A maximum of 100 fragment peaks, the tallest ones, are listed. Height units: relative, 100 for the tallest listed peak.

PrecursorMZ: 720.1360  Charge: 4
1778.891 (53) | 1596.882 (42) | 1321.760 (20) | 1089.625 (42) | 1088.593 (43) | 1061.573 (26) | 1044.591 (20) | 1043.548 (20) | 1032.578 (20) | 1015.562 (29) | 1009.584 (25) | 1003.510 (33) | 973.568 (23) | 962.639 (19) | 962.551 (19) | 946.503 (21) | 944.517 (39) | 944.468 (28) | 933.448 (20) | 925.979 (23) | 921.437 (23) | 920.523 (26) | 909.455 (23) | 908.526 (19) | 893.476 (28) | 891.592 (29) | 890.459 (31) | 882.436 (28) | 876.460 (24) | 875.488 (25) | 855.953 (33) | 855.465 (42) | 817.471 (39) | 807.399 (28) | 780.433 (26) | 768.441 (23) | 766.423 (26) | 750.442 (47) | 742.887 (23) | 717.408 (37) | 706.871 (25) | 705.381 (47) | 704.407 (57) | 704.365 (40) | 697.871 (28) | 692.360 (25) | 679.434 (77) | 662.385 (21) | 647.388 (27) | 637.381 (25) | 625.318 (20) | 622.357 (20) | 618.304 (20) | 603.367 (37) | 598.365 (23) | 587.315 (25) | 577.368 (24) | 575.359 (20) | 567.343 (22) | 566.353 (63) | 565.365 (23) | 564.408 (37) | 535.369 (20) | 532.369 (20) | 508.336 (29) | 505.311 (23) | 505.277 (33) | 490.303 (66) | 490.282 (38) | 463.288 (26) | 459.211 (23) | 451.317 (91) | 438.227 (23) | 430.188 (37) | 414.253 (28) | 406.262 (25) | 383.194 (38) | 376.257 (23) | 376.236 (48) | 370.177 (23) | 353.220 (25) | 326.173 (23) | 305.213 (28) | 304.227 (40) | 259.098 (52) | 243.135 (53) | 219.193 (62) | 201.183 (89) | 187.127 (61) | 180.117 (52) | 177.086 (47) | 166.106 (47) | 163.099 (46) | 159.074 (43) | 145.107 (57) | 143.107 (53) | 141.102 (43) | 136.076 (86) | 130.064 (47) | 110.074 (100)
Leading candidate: [iTRAQ8plex]-ANLNTGSVLEYALAFTSAALDK[iTRAQ8plex]
ID confidence: 90%
Chemical formula: C115[13C]14H209N31[15N]2O40
Mass error: -20.7 ppm
Neutral mass: 2876.515 Da
Order not fixed by the main ion series: N2-L3, T5-G6, S7-V8, L9-F15, S17-A19
Labelled peaks: 136.076 -> imm. Y; 305.213 -> cleaved tag; 376.257 -> b1; 451.317 -> y1; 566.353 -> y2; 603.367 -> b3; 662.385 -> y10-NH3^2+; 679.434 -> y3; 717.408 -> b4; 875.488 -> b6; 908.526 -> y6; 944.517 -> b7-H2O; 1009.584 -> y7; 1061.573 -> b8

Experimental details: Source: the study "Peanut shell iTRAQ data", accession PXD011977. In terms of species, the sample is from Arachis hypogaea. The protein sample was treated with trypsin for digestion. Instrument of acquisition: TripleTOF 5600.